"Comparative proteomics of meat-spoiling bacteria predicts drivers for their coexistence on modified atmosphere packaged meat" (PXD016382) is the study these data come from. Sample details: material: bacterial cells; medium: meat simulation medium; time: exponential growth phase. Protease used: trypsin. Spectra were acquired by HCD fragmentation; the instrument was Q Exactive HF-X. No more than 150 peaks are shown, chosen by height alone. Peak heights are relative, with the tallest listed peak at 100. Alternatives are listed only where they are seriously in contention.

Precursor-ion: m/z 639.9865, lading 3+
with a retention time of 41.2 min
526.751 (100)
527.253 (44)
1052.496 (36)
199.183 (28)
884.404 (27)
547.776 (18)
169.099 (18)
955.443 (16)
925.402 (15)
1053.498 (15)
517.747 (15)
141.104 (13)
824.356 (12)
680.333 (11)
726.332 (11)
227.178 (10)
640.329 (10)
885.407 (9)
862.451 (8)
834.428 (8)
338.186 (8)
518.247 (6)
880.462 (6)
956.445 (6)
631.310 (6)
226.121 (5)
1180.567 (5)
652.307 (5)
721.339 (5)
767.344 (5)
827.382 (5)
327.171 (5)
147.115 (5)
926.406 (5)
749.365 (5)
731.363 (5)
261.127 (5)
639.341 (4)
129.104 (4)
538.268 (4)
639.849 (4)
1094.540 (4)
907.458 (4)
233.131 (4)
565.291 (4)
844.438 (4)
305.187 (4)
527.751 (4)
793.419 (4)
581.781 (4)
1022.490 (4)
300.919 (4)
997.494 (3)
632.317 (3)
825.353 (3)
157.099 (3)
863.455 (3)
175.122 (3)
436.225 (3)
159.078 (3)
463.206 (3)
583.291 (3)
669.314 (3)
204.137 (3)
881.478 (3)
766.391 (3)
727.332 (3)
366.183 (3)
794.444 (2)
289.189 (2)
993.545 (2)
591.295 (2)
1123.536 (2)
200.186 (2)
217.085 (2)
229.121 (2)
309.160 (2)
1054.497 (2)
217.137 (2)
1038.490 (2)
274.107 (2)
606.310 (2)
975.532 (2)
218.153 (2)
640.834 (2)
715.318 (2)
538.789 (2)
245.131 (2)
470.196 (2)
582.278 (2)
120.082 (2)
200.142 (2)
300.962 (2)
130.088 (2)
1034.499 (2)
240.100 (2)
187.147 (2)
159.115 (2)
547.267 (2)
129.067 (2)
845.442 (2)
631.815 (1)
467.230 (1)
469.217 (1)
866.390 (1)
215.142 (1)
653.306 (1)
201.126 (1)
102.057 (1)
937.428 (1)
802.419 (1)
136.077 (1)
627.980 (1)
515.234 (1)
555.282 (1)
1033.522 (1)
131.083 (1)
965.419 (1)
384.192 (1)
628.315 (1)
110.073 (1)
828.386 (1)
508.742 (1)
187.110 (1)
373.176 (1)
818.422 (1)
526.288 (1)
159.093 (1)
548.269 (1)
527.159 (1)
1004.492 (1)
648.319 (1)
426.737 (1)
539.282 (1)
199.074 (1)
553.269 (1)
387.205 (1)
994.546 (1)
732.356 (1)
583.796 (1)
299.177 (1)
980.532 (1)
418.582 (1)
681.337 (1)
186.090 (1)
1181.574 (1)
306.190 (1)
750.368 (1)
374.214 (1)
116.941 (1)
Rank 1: EQGIHTTLITGDSEMTGK [90%]
Modifications: none; Monoisotopic mass: 1916.9150 Da; Mass error: +11.8 ppm; Backbone bonds with an ion: 11 of 17; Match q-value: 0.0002; Neutral mass: 1916.938 Da; Order not fixed by the main ion series: E1-G3, I4-T7, S13-E14
Explained peaks: y9 at 925.402, y8 at 824.356, b8-H2O at 862.451, b8 at 880.462, y6 at 652.307, y7 at 767.344, y1 at 147.115, y9 iso1 at 926.406, b7-H2O at 749.365, y1-H2O at 129.104, y3 at 305.187, y15-H2O++ at 793.419, y8 iso1 at 825.353, b8-H2O iso1 at 863.455, y4 at 436.225, y9++ at 463.206, y2 at 204.137, b9 at 993.545, y10 at 1038.490, b9-H2O at 975.532, b10-H2O++ at 538.789, y1-NH3 at 130.088, b2-H2O at 240.100, b5-H2O at 547.267, y6 iso1 at 653.306, a1 at 102.057, y15++ at 802.419, b7++ at 384.192, immonium H at 110.073, y2-NH3 at 187.110, b5-H2O iso1 at 548.269, b6-H2O at 648.319, b10-NH3++ at 539.282, b9 iso1 at 994.546, y3 iso1 at 306.190, b7-H2O iso1 at 750.368
Likely also present: VSPYIDQMATR [z=2] - y1 at 175.122, y5 at 606.310, y6 at 721.339, y7 at 834.428, y8 at 997.494, y9 at 1094.540, y10 at 1181.574